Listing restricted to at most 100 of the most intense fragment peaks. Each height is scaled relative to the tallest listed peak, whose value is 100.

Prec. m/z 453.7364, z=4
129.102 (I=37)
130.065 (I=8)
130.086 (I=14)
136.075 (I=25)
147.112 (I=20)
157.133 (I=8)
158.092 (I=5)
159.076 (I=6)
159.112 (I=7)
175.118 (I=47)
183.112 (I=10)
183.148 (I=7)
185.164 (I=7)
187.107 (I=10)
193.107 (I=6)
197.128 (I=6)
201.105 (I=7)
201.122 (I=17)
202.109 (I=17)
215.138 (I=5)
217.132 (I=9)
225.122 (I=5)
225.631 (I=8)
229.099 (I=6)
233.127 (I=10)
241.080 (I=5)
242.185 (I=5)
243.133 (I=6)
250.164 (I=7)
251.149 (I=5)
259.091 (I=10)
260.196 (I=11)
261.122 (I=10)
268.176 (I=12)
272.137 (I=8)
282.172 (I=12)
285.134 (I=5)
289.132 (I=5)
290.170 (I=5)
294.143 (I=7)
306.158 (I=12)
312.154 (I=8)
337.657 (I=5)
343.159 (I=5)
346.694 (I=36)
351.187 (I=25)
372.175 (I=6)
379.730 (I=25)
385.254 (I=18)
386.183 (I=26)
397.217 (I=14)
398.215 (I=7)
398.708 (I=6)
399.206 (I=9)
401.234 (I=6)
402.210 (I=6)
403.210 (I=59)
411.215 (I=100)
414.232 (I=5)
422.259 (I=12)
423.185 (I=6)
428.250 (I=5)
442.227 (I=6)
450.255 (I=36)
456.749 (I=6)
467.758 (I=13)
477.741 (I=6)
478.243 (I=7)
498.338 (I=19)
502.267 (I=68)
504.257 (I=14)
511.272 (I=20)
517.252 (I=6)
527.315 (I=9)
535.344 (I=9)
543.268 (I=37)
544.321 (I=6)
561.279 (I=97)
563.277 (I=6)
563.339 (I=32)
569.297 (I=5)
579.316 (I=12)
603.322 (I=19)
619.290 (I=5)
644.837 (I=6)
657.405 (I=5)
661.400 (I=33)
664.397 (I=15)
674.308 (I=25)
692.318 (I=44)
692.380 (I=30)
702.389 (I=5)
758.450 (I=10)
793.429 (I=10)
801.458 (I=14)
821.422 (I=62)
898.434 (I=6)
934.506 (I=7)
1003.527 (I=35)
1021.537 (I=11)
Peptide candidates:
1. RGHVIEEISVMGTPMR - firm, 99%
Modifications: none
Error: -0.9 ppm
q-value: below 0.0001
Neutral mass: 1810.916 Da
Order not fixed by the main ion series: R1-H3
Labelled peaks: 158.092 y1-NH3, 159.076 GT internal, 159.112 SV-CO internal, 175.118 y1, 183.112 IS-H2O internal, 187.107 SV internal, 201.105 PM-CO internal, 201.122 IS internal, 202.109 y3²⁺, 215.138 IE-CO internal, 225.122 IE-H2O internal, 225.631 b4²⁺, 229.099 PM internal, 241.080 EE-H2O internal, 243.133 IE internal, 259.091 EE internal, 272.137 y5-H2O²⁺, 282.172 b5²⁺, 289.132 y2-NH3, 306.158 y2, 337.657 y6-H2O²⁺, 346.694 b6²⁺, 351.187 b3, 372.175 IEE internal, 386.183 y3-NH3, 402.210 b7-H2O²⁺, 403.210 y3, 411.215 b7²⁺, 422.259 a4, 450.255 b4, 467.758 b8²⁺, 502.267 b9-H2O²⁺, 504.257 y4, 511.272 b9²⁺, 535.344 a5, 543.268 y5-H2O, 561.279 y5, 563.339 b5, 674.308 y6-H2O, 692.318 y6, 692.380 b6, 793.429 a7, 821.422 b7, 934.506 b8, 1003.527 b9-H2O, 1021.537 b9

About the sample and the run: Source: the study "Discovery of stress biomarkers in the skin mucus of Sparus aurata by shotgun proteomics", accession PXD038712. The sample under study is from Sparus aurata. Digest: trypsin. Measured on Q Exactive.